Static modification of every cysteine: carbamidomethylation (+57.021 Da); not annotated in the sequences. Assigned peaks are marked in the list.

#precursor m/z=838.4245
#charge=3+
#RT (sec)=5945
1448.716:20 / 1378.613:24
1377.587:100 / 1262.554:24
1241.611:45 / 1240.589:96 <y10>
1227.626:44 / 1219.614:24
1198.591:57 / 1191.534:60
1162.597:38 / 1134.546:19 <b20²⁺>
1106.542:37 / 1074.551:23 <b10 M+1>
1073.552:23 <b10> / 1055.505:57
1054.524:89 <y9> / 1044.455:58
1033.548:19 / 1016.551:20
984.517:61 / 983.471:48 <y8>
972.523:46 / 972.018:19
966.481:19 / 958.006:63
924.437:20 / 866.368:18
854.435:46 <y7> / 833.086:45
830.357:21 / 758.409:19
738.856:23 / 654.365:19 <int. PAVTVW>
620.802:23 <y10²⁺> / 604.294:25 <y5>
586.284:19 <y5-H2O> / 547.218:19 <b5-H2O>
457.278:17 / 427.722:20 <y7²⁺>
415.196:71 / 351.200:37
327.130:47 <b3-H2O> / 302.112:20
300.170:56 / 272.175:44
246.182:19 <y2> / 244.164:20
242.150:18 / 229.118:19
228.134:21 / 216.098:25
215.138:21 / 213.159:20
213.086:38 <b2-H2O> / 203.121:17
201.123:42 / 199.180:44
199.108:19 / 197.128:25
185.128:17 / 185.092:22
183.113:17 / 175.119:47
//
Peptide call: ETNYGLKPAVTVWAEHLNDEVK (confidence 90%)
Modified residues: none
Bonds covered: 7 of 21
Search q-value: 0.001
Species: Phaeocystis antarctica
Measured neutral mass: 2512.252 Da
Order taken from the database: E1-V10, T11-V12, H16-L17, N18-E20, V21-K22

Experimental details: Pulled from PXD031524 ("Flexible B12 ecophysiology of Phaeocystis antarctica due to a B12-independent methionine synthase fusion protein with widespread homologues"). Organism of origin: Phaeocystis antarctica. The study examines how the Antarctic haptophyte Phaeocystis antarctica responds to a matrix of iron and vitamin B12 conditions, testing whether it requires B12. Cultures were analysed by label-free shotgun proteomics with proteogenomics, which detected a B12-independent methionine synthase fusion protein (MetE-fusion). The proteins had been digested by trypsin. For these measurements the instrument was Q Exactive.